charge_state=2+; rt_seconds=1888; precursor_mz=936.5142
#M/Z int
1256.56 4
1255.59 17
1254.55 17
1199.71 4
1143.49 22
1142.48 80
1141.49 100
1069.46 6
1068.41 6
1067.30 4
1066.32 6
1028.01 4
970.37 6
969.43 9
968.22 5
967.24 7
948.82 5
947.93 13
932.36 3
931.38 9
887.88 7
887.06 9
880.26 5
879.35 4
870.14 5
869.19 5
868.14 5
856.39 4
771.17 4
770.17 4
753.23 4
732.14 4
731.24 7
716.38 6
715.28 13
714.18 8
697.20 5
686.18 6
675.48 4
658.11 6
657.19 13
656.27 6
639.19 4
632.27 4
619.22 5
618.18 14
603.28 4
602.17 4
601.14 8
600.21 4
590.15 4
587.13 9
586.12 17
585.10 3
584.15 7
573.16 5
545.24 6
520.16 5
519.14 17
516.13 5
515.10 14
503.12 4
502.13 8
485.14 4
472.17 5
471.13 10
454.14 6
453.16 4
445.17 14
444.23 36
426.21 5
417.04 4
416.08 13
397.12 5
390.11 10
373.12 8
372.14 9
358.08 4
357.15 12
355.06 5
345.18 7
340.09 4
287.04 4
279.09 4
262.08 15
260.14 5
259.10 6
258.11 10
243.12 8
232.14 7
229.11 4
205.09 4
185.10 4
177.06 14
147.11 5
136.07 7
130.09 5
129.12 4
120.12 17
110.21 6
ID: FNQEVLPITDAVTVIGR
Match confidence: confident
Molecular formula: C84H138N22O26; Share of listed intensity explained: 49%; Backbone bonds with an ion: 11 of 16; Residues the ladder does not order: F1-N2, P7-I8, T9-D10, A11-V12, G16-R17
Interpreted peaks: 232.14 y2 +GR, 345.18 y3 +I, 444.23 y4 +V, 545.24 y5 +T, 715.28 y7 +AV, 931.38 y9 +TD, 1141.49 y11 +PI, 1254.55 y12 +L, 262.08 b2 +FN, 390.11 b3 +Q, 519.14 b4 +E, 618.18 b5 +V, 731.24 b6 +L, 426.21 y4-H2O, 372.14 b3-H2O, 502.13 b4-NH3, 600.21 b5-H2O, 601.14 b5-NH3, 714.18 b6-NH3, 590.15 a5, 445.17 y4 M+1, 520.16 b4 M+1, 602.17 b5-NH3 M+1, 619.22 b5 M+1, 716.38 y7 M+1, 732.14 b6 M+1, 932.36 y9 M+1, 1142.48 y11 M+1, 1255.59 y12 M+1

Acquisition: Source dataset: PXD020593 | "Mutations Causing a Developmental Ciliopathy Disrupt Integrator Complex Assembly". The study covers Drosophila melanogaster and Homo sapiens. Sample conditions: strain: S2. The digesting enzyme was trypsin. The measurements were made on Orbitrap Fusion. Fragment tolerance: 0.5 m/z.